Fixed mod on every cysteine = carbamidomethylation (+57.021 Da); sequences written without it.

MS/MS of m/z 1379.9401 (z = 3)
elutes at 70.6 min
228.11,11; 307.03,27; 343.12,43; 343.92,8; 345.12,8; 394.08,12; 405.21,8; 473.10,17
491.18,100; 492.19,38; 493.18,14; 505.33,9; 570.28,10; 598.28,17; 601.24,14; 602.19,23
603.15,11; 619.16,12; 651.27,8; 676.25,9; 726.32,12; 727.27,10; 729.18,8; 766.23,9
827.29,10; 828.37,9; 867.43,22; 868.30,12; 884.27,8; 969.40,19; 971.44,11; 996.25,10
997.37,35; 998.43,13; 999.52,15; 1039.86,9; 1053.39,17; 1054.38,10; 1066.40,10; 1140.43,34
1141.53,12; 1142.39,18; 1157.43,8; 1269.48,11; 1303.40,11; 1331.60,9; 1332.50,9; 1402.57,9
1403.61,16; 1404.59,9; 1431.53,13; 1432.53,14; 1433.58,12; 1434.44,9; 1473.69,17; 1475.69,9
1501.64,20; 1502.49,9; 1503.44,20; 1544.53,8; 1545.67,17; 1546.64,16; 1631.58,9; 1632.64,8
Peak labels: no ion series assigned
Proposed sequence: unidentified
Precursor neutral mass: 4136.798 Da

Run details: The proteins underwent trypsin digestion. Fragmentation was carried out by HCD. Fragment m/z values are accurate only to about 0.5.